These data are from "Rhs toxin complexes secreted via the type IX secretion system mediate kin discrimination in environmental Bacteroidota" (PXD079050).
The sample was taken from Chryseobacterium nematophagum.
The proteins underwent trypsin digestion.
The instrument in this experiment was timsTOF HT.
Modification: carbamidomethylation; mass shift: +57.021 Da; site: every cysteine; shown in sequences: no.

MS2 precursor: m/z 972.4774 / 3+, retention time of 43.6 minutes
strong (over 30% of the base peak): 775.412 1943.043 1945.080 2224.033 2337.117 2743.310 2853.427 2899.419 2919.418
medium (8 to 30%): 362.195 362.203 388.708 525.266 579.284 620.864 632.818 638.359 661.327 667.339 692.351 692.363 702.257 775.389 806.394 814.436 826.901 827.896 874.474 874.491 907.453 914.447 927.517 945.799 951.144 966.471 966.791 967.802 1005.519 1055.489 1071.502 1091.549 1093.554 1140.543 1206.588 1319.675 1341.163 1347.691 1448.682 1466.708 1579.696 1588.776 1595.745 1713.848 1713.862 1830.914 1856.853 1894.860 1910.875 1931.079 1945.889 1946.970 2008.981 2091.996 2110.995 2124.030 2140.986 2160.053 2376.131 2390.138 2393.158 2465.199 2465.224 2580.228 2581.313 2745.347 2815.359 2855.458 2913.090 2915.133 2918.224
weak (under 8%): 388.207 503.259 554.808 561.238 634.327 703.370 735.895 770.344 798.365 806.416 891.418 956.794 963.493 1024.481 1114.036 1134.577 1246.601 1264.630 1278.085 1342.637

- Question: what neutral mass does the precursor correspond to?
  With 1.00728 as the proton mass, (m/z − 1.00728) × 3 = 2914.410 Da.

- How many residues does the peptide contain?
  Residues: 25.

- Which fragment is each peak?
  362.203 is y3, 388.207 is y6(2+), 503.259 is y8(2+), 525.266 is y4, 579.284 is b5, 638.359 is y5, 692.363 is b6, 775.412 is y6, 806.394 is b7, 826.901 is y14(2+), 874.474 is y7, 891.418 is y15(2+), 907.453 is b8, 966.471 is precursor-H2O(3+), 966.791 is precursor-NH3(3+), 1005.519 is y8, 1055.489 is y18(2+), 1134.577 is b10, 1206.588 is y10, 1246.601 is b11-NH3, 1319.675 is y11, 1448.682 is y12-H2O, 1466.708 is y12, 1579.696 is b14-NH3, 1588.776 is y14-CH4SO, 1595.745 is y13, 1830.914 is y16-CH4SO, 1910.875 is b17, 2008.981 is y17, 2091.996 is y18-H2O, 2140.986 is b19, 2224.033 is y19, 2337.117 is y20, 2465.224 is y21, 2580.228 is y22, 2743.310 is y23

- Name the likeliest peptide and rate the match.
  TAYDKINTNLEGEM[Oxidation]LNSMVHLYQSK [99%]

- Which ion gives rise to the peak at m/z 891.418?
  m/z 891.418 is assigned as y15(2+), that is, the last 15 residues (EGEMLNSMVHLYQSK), charge 2+.

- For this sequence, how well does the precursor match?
  Calc. m/z 972.4686, error +9.0 ppm.

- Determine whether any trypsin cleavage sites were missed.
  1 left uncut: after K5.